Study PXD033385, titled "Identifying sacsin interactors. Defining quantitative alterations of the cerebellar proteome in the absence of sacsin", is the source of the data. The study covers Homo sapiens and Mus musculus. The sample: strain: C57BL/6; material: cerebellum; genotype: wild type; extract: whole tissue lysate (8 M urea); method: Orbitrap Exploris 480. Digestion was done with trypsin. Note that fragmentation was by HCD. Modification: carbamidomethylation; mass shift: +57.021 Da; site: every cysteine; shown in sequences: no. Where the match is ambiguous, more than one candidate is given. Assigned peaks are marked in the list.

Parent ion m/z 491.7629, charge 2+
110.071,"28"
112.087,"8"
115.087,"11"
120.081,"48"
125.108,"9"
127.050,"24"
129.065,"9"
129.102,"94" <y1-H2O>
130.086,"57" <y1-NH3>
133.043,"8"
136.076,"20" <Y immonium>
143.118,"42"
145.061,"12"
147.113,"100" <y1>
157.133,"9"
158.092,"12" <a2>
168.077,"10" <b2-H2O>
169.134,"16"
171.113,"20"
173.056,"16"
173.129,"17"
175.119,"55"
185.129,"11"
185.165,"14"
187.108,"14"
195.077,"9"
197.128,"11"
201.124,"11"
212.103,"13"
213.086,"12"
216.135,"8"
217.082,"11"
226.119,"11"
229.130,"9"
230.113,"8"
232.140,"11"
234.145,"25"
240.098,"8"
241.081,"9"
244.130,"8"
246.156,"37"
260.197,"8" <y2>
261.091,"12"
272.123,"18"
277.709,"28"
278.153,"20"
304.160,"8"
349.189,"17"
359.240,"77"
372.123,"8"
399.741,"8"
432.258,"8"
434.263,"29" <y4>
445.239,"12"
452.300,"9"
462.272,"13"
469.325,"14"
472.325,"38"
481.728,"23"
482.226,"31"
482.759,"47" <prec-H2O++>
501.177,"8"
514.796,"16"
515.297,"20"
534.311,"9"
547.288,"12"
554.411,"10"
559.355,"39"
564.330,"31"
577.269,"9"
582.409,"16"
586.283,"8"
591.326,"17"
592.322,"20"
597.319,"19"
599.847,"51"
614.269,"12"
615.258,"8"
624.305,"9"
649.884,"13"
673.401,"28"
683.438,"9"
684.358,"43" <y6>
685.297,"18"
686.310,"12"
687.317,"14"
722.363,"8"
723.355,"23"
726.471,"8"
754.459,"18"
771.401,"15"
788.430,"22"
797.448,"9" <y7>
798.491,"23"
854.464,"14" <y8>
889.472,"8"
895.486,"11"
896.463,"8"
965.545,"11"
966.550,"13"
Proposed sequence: QGLSYSSLK - 0.99
Mods: none
Chemical formula: C43H71N11O15
Theoretical neutral mass: 981.5131 Da
Error: -1.9 ppm
Share of listed intensity explained: 23%
Neutral mass: 981.511 Da